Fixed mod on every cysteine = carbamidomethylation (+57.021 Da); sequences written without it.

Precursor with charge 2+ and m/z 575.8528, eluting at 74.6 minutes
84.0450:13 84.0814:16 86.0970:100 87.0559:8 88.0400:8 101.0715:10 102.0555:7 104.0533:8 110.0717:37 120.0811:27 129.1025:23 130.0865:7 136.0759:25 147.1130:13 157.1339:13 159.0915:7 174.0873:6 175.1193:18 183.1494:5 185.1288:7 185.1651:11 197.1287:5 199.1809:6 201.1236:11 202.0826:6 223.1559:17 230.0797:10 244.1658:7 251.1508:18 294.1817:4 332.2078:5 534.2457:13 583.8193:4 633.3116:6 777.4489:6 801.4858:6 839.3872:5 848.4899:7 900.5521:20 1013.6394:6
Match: HLVELSILAR
Probability correct: 0.90
PTMs: none
Formula: C52H91N15O14
Monoisotopic mass: 1149.6870 Da
Mass error: +3.5 ppm
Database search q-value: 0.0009
Organism: Homo sapiens
Precursor neutral mass: 1149.691 Da
Assigned peaks: 84.0450 [imm E-18], 86.0970 [imm L/I], 102.0555 [imm E], 110.0717 [imm H], 157.1339 [LA-28 internal], 175.1193 [y1], 185.1288 [LA internal], 201.1236 [LS internal], 223.1559 [a2], 251.1508 [b2], 332.2078 [b3-18], 801.4858 [y7], 900.5521 [y8], 1013.6394 [y9]

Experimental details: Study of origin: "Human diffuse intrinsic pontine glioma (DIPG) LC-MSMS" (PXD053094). The sample originates from Homo sapiens. Sample conditions: material: anti-Flag immunoprecipitate from whole-cell lysate; extract: Flag affinity pull-down, SDS-PAGE gel bands. Digestion protease: trypsin. For these measurements the instrument was Q Exactive HF and fragmentation was done by HCD.